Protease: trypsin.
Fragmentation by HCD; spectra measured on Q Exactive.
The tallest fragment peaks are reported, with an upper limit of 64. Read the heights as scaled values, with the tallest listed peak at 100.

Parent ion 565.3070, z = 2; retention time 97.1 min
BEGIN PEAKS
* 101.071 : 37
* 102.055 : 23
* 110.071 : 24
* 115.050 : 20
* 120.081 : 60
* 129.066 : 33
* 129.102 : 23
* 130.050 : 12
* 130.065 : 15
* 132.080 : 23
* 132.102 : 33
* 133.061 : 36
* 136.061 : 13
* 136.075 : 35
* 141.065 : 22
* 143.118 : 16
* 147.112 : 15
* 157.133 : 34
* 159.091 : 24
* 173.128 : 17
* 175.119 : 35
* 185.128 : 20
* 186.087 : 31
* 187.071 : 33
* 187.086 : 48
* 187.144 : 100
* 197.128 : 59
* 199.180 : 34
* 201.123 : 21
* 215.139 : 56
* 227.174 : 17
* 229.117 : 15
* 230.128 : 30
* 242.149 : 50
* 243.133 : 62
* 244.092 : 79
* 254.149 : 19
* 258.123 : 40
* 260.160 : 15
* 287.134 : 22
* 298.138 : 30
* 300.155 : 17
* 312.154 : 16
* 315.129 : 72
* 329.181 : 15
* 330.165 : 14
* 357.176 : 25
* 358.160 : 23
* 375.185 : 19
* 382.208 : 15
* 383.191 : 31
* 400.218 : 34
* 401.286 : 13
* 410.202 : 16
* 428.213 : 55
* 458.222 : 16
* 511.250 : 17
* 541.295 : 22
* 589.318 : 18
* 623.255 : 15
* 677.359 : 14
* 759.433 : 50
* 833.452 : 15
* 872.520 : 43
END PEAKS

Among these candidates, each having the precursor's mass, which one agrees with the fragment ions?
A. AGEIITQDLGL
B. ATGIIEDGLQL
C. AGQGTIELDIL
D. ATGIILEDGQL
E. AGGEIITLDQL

Best fit: E
Matched b and y fragment ions: 4 for A, 2 for B, 2 for C, 2 for D and 9 for E.

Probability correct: 0.99
Fragment matches: 101.071 [a2], 102.055 [E immonium], 129.066 [b2], 132.102 [y1], 186.087 [b3], 242.149 [y2-H2O], 243.133 [y2-NH3], 244.092 [GGE internal], 260.160 [y2], 287.134 [a4], 300.155 [GEI internal], 312.154 [TLD-H2O internal], 315.129 [b4], 330.165 [TLD internal], 357.176 [y3-H2O], 358.160 [y3-NH3], 375.185 [y3], 400.218 [a5], 410.202 [b5-H2O], 428.213 [b5], 458.222 [TLDQ internal], 541.295 [b6], 589.318 [y5]